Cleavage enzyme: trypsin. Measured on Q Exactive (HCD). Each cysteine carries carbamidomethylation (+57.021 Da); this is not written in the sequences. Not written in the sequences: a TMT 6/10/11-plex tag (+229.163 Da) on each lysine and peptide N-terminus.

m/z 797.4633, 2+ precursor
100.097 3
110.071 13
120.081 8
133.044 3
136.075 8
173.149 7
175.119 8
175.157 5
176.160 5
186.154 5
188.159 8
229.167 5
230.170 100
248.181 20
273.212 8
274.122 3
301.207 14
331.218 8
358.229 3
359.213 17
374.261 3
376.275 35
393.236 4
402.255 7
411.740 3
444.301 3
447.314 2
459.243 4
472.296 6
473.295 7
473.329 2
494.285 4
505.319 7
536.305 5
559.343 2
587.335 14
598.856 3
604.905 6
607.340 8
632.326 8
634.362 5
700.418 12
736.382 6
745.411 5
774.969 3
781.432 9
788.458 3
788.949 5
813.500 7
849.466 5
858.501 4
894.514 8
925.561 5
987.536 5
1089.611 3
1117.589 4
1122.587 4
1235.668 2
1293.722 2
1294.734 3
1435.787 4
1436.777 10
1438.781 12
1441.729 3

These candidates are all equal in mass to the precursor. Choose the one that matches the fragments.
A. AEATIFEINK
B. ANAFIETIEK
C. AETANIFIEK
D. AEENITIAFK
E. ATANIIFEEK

Chosen: E (ATANIIFEEK). For the b and y ions, the match counts are 3 for A, 5 for B, 5 for C, 3 for D and 13 for E.

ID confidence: 99%
Labelled peaks: 376.275 y1, 505.319 y2, 634.362 y3, 781.432 y4, 894.514 y5, 1293.722 y9, 301.207 b1, 402.255 b2, 473.295 b3, 587.335 b4, 700.418 b5, 813.500 b6, 1089.611 b8, 273.212 a1, 374.261 a2, 559.343 a4, 788.458 precursor-H2O++, 788.949 precursor-NH3++, 120.081 F immonium, 230.170 whole tag, 1294.734 y9 isotope